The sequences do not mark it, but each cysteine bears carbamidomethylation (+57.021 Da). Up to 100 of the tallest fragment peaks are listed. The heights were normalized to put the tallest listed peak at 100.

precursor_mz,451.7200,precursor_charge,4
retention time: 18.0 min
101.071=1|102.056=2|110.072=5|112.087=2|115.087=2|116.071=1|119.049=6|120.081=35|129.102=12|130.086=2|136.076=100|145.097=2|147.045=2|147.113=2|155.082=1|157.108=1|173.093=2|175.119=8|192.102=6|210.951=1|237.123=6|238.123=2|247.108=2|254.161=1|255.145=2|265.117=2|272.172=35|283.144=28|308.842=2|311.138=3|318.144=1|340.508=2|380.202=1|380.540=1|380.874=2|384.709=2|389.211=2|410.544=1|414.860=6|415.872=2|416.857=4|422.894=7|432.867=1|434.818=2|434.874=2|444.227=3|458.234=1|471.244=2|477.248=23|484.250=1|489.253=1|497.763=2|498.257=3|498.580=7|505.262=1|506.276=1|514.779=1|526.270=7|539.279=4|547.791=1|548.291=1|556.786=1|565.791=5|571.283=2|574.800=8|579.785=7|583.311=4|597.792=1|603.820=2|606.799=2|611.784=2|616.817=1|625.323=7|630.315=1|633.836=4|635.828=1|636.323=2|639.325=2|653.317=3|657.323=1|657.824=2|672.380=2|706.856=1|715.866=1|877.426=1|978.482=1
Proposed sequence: YFYTAM[+15.9949]SRPGRGEPR
Match confidence: confident
Mods: oxidation on M6 | Monoisotopic mass: 1802.8522 Da | Residues whose order the peaks leave open: Y1-F2, A5-M6, P9-R11, G12-E13
Fragment annotation:
102.06 imm E
112.09 imm R-NH3
120.08 imm F
136.08 imm Y
145.10 TA-CO internal
155.08 PG internal
157.11 y1-H2O
173.09 TA internal
175.12 y1
237.12 YT-CO internal
247.11 YT-H2O internal
254.16 y2-H2O
255.15 y2-NH3
265.12 YT internal
272.17 y2
283.14 a2
308.84 y8+++
311.14 b2
384.71 y7++
410.54 y11+++
444.23 y12+++
458.23 y4
497.76 y9-NH3++
498.58 y13+++
506.28 y9++
571.28 y10-NH3++
606.80 y11-NH3++
657.32 y12-NH3++
657.82 y12-NH3++ isotope

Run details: Taxon: Homo sapiens. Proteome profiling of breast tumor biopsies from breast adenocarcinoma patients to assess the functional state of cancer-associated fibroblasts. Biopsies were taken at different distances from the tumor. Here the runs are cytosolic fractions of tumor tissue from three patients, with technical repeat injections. Conditions of this sample: material: breast tumor biopsy tissue; clinical group: breast adenocarcinoma. These are HCD spectra.